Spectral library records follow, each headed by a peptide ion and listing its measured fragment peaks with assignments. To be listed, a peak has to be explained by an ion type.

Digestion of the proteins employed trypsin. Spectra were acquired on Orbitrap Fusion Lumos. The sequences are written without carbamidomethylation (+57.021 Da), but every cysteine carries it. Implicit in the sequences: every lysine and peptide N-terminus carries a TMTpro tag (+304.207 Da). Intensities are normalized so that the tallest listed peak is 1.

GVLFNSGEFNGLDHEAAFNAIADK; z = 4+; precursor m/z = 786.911
120.081 0.278 [imm. F]
157.133 0.041 [int. AI-28]
185.129 0.035 [int. AI]
202.082 0.013 [int. NS]
262.118 0.113 [int. FN]
274.103 0.016 [int. SGE]
299.171 0.016 [int. NAI]
300.155 0.010 [int. IAD]
305.214 0.038 [cleaved tag]
333.155 0.049 [int. AFN]
362.235 0.033 [b1]
388.144 0.012 [int. NSGE]
433.309 0.024 [a2]
451.320 0.375 [y1]
461.304 0.164 [b2]
566.347 0.572 [y2]
574.388 0.365 [b3]
619.373 0.027 [y3-18]
637.384 1.000 [y3]
721.457 0.225 [b4]
750.467 0.153 [y4]
821.506 0.028 [y5]
835.499 0.107 [b5]
896.453 0.079 [b14^2+]
922.533 0.048 [b6]
960.973 0.178 [b15^2+]
987.980 0.051 [b16-17^2+]
996.491 0.268 [b16^2+]
1023.004 0.030 [b17-18^2+]
1023.500 0.077 [b17-17^2+]
1032.009 0.454 [b17^2+]
1105.545 0.137 [b18^2+]
1108.595 0.111 [b8]
1162.566 0.183 [b19^2+]
1198.084 0.126 [b20^2+]
1255.665 0.025 [b9]
1369.708 0.019 [b10]
1539.805 0.028 [b12]
1654.837 0.041 [b13]
Certainty: confident

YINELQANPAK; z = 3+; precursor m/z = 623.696
242.149 0.043 [int. LQ]
244.092 0.054 [int. NE]
305.214 0.089 [cleaved tag]
310.209 0.254 [y3^2+]
314.145 0.020 [int. QAN]
440.283 0.049 [a1]
451.320 0.436 [y1]
468.278 0.312 [b1]
522.357 0.259 [y2]
581.361 0.291 [b2]
601.399 0.028 [y3-18]
619.410 0.775 [y3]
695.404 0.379 [b3]
716.430 0.029 [y4-17]
733.451 0.118 [y4]
796.452 0.095 [a4]
804.489 0.078 [y5]
807.417 0.040 [b4-17]
824.447 1.000 [b4]
909.538 0.053 [a5]
915.526 0.015 [y6-17]
919.519 0.016 [b5-18]
932.545 0.012 [y6]
937.531 0.304 [b5]
1037.596 0.011 [a6]
1065.589 0.082 [b6]
1136.628 0.035 [b7]
1250.671 0.018 [b8]
Certainty: confident

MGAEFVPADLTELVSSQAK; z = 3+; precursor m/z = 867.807
120.080 0.033 [imm. F]
169.097 0.016 [int. PA]
231.097 0.024 [int. TE]
284.123 0.263 [int. PAD]
305.214 0.018 [cleaved tag]
326.170 0.013 [int. LTE-18]
344.180 0.026 [int. LTE]
383.191 0.017 [int. VPAD]
397.207 0.100 [int. PADL]
436.254 0.032 [b1]
451.319 0.245 [y1]
498.253 0.047 [int. PADLT]
522.356 0.291 [y2]
564.314 0.030 [b3]
627.296 0.063 [int. PADLTE]
633.388 0.042 [y3-17]
650.414 0.095 [y3]
693.354 0.149 [b4]
737.446 0.139 [y4]
806.467 0.026 [y5-18]
807.457 0.024 [y5-17]
812.426 0.031 [a5]
824.478 0.289 [y5]
840.422 0.324 [b5]
906.526 0.011 [y6-17]
911.496 0.054 [a6]
921.482 0.011 [b6-18]
923.547 0.102 [y6]
939.490 1.000 [b6]
1036.637 0.023 [y7]
1107.576 0.029 [b8]
1165.676 0.012 [y8]
1222.607 0.075 [b9]
1335.696 0.024 [b10]
1565.782 0.013 [b12]
1566.784 0.016 [b12 iso1]
Certainty: confident

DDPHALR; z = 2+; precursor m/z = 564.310
110.071 0.017 [imm. H]
175.119 0.060 [y1]
235.118 0.064 [int. PH]
288.202 0.012 [y2]
306.156 0.019 [int. PHA]
342.214 0.011 [y3-17]
359.239 0.021 [y3]
385.193 0.054 [b4^2+]
419.238 0.020 [int. PHAL]
420.243 0.048 [b1]
420.712 0.030 [b5^2+]
479.271 0.017 [y4-17]
535.268 0.380 [b2]
576.324 0.079 [y5-17]
593.351 1.000 [y5]
632.322 0.026 [b3]
708.377 0.072 [y6]
769.380 0.022 [b4]
840.416 0.018 [b5]
Certainty: confident

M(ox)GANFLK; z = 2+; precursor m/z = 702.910
305.214 0.046 [cleaved tag]
445.272 0.016 [b2-64]
451.320 0.169 [y1]
452.250 0.031 [b1]
509.271 0.012 [b2]
516.310 0.035 [b3-64]
564.404 0.081 [y2]
580.308 0.020 [b3]
630.352 0.059 [b4-64]
670.912 1.000 [prec-64^2+]
711.471 0.062 [y3]
777.421 0.083 [b5-64]
813.418 0.016 [a5]
825.513 0.061 [y4]
841.413 0.035 [b5]
890.504 0.099 [b6-64]
896.552 0.022 [y5]
953.573 0.094 [y6]
Certainty: confident